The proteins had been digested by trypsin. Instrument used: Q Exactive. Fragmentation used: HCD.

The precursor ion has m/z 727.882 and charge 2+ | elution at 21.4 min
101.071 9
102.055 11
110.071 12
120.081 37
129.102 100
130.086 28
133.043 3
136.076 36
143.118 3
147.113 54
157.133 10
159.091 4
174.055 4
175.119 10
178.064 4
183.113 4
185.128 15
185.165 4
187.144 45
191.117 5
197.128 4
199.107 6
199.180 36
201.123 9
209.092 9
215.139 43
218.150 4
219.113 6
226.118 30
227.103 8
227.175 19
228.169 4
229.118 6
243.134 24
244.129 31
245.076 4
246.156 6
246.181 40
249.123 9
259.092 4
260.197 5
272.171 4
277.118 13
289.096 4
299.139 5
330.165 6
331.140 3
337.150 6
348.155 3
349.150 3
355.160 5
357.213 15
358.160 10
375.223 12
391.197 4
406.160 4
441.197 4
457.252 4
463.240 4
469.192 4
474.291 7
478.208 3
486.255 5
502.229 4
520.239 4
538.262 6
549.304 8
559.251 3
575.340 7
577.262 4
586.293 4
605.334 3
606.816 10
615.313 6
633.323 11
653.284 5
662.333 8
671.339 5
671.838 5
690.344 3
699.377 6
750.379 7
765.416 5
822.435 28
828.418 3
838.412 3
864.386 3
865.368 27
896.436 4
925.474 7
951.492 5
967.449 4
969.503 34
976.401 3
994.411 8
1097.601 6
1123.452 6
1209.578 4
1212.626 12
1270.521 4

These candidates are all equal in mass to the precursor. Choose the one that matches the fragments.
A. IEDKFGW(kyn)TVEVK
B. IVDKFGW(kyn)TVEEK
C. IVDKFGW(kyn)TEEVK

IEDKFGW(kyn)TVEVK, candidate A. In terms of matched b and y ions, the counts are 19 for A, 3 for B and 6 for C.

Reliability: 0.90
What each peak is: y1 = 147.113 | y2 = 246.181 | y3 = 375.223 | y4 = 474.291 | y5 = 575.340 | y6 = 765.416 | y7 = 822.435 | y8 = 969.503 | y9 = 1097.601 | y9^2+ = 549.304 | y10 = 1212.626 | y10^2+ = 606.816 | y11^2+ = 671.339 | b2 = 243.134 | b3 = 358.160 | b4 = 486.255 | b5 = 633.323 | b6 = 690.344 | b10 = 1209.578 | y1-H2O = 129.102 | y1-NH3 = 130.086 | y2-H2O = 228.169 | y3-H2O = 357.213 | y8-H2O = 951.492 | y11-H2O^2+ = 662.333 | b5-H2O = 615.313 | a2 = 215.139 | a3 = 330.165 | int(GW(kyn)T-H2O) = 331.140 | int(GW(kyn)T) = 349.150 | int(DKF) = 391.197 | int(EDKF) = 520.239 | imm(E) = 102.055 | imm(F) = 120.081 | imm(W) = 159.091 | y11^2+ M+1 = 671.838